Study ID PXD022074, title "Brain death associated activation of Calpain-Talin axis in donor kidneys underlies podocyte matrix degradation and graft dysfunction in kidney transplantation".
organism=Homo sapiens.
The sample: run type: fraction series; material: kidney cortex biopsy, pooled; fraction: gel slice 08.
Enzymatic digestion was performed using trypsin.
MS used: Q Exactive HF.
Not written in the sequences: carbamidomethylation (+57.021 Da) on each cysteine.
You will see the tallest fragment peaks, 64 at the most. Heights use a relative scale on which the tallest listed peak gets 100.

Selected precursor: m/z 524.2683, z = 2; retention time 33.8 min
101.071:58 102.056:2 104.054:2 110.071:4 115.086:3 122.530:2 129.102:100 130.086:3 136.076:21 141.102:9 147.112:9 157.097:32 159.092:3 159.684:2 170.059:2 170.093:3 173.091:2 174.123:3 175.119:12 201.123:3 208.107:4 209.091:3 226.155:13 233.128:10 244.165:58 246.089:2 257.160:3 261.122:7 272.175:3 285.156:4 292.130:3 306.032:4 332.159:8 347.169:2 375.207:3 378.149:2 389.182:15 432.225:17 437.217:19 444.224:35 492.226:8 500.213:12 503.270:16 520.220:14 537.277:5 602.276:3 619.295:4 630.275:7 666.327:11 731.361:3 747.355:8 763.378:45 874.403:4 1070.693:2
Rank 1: GVQPYAGMPK
Conf.: very high
Competing matches: none found
Modified residues: none
Mass error: +0.1 ppm
Bonds covered: 8 of 9
Protein's organism: Homo sapiens
Peak assignments:
101.071 58 Q immonium
102.056 2 none
104.054 2 M immonium
110.071 4 none
115.086 3 none
122.530 2 none
129.102 100 a2
130.086 3 y1-NH3
136.076 21 Y immonium
141.102 9 none
147.112 9 y1
157.097 32 b2
159.092 3 none
159.684 2 none
170.059 2 none
170.093 3 none
173.091 2 none
174.123 3 none
175.119 12 none
201.123 3 none
208.107 4 none
209.091 3 none
226.155 13 y2-H2O
233.128 10 int(PY-CO)
244.165 58 y2
246.089 2 none
257.160 3 a3
261.122 7 int(PY)
272.175 3 none
285.156 4 b3
292.130 3 int(YAG)
306.032 4 none
332.159 8 int(PYA)
347.169 2 none
375.207 3 y3
378.149 2 none
389.182 15 int(QPY)
432.225 17 y4
437.217 19 none
444.224 35 none
492.226 8 none
500.213 12 none
503.270 16 y5
520.220 14 int(PYAGM)
537.277 5 none
602.276 3 none
619.295 4 none
630.275 7 none
666.327 11 y6
731.361 3 none
747.355 8 none
763.378 45 y7
874.403 4 y8-NH3
1070.693 2 none